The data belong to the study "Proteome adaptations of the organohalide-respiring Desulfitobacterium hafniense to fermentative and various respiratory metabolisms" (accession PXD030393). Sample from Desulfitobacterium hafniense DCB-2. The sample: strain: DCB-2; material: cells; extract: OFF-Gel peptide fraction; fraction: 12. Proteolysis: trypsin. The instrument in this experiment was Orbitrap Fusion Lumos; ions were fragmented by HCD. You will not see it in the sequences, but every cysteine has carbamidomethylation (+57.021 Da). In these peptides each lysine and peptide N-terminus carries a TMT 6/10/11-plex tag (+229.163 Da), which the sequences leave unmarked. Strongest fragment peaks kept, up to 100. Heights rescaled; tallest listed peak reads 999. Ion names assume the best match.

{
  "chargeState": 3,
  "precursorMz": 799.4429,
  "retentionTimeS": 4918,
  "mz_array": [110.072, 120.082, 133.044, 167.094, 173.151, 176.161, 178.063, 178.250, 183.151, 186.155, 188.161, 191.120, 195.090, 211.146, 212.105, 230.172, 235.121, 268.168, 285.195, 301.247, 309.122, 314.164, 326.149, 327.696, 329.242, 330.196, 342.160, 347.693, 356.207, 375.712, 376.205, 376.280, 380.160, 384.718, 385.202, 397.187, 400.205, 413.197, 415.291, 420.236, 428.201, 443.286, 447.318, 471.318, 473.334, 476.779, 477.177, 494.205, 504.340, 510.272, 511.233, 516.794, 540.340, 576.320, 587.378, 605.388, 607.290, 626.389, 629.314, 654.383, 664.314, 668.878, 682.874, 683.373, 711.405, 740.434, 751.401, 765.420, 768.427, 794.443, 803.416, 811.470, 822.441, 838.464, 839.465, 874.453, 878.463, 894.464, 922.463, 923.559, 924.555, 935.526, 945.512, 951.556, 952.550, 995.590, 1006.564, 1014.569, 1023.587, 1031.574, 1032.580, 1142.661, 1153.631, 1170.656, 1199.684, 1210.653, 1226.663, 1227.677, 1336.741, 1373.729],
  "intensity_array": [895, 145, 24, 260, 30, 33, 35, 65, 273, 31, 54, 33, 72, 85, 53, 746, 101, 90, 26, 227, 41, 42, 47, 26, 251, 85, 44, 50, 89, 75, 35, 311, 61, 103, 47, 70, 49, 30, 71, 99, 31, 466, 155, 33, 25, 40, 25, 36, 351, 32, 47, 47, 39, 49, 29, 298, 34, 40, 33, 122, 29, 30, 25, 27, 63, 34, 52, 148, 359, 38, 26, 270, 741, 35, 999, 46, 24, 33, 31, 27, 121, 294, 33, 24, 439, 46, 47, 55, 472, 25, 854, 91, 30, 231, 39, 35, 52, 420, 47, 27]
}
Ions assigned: 376.280 (y1 +K) | 447.318 (y2 +A) | 504.340 (y3 +G) | 605.388 (y4 +T) | 765.420 (y5 +C) | 822.441 (y6 +G) | 935.526 (y7 +L) | 1032.580 (y8 +P) | 516.794 (y8^2) | 1226.663 (y10 +GH) | 1373.729 (y11 +F) | 329.242 (b1 +V) | 443.286 (b2 +N) | 540.340 (b3 +P) | 654.383 (b4 +N) | 711.405 (b5 +G) | 768.427 (b6 +G) | 839.465 (b7 +A) | 952.550 (b8 +I) | 1023.587 (b9 +A) | 1170.656 (b10 +F) | 1227.677 (b11 +G) | 682.874 (b12^2 +H) | 587.378 (y4-H2O) | 1014.569 (y8-H2O) | 576.320 (y9-H2O^2) | 751.401 (b6-NH3) | 1006.564 (b9-NH3) | 1153.631 (b10-NH3) | 1210.653 (b11-NH3) | 301.247 (a1) | 415.291 (a2) | 626.389 (a4) | 740.434 (a6) | 811.470 (a7) | 924.555 (a8) | 995.590 (a9) | 1142.661 (a10) | 1199.684 (a11) | 167.094 (internal-GH-CO) | 183.151 (internal-PL-CO) | 195.090 (internal-GH) | 211.146 (internal-PL) | 212.105 (internal-NP) | 235.121 (internal-HP) | 268.168 (internal-PLG) | 326.149 (internal-NPN) | 342.160 (internal-FGH) | 397.187 (internal-PNGGA) | 413.197 (internal-AFGH) | 428.201 (internal-PLGC) | 510.272 (internal-PNGGAI) | 110.072 (immonium H) | 120.082 (immonium F) | 133.044 (immonium C(cam)) | 230.172 (whole tag) | 683.373 (b12^2 M+1)
Shortlist:
  VNPNGGAIAFGHPLGCTGAK | 99%
Mods: only the fixed ones | Elemental formula: C100[13C]8H172N28[15N]2O29S | Monoisotopic mass: 2395.2836 Da | Precursor error: +9.7 ppm | Explained intensity: 86% | Bonds covered: 19 of 19 | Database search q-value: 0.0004 | Organism: Desulfitobacterium hafniense | Neutral mass: 2395.307 Da